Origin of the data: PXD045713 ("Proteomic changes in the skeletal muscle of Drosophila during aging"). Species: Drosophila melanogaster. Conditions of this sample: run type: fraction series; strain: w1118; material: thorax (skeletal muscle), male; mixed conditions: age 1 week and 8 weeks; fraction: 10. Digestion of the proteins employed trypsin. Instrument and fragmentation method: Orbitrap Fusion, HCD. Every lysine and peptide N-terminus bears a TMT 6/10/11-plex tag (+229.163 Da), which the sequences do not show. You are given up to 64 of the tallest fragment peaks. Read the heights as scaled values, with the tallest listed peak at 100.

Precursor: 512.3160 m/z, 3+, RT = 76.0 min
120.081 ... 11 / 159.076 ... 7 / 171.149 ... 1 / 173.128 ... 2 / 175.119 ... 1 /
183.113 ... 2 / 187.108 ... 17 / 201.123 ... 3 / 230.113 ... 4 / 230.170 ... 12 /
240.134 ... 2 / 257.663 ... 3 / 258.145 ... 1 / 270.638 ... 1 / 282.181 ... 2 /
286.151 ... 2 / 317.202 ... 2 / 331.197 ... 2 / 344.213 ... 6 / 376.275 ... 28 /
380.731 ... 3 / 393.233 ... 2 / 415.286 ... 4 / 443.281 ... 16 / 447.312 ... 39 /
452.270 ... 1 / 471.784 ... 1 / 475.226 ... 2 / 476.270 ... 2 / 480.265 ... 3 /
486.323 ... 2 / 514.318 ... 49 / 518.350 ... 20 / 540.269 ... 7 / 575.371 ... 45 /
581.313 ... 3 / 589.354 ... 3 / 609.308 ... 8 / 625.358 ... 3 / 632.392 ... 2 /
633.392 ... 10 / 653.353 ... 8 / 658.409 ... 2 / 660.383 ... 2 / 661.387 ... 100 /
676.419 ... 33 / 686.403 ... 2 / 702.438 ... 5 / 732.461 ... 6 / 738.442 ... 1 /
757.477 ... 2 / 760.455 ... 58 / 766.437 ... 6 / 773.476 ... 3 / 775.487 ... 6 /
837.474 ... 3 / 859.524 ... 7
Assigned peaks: b4 at 661.387, b5 at 760.455, b3 at 514.318, y4 at 575.371, y2 at 447.312, y5 at 676.419, y1 at 376.275, y3 at 518.350, b2 at 443.281, tag ion at 230.170, F immonium at 120.081, a4 at 633.392, b6 at 859.524, internal-TG at 159.076, b1 at 344.213, a5 at 732.461, y6 at 775.487, a2 at 415.286, internal-TGA at 230.113, internal-VT at 201.123, internal-VT-H2O at 183.113, internal-VT-CO at 173.128, internal-VTG-H2O at 240.134, a3 at 486.323, y5-H2O at 658.409, y6-H2O at 757.477, internal-VTG at 258.145
Likeliest peptide: NVAFVVTGAAK, probability 99%
Modifications: only the fixed ones; Molecular formula: C65[13C]8H121N15[15N]2O18; Calculated mass: 1533.9285 Da; Share of listed intensity explained: 82%; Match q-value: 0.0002; Protein's organism: Drosophila melanogaster; Neutral mass: 1533.926 Da; Residues whose order the peaks leave open: none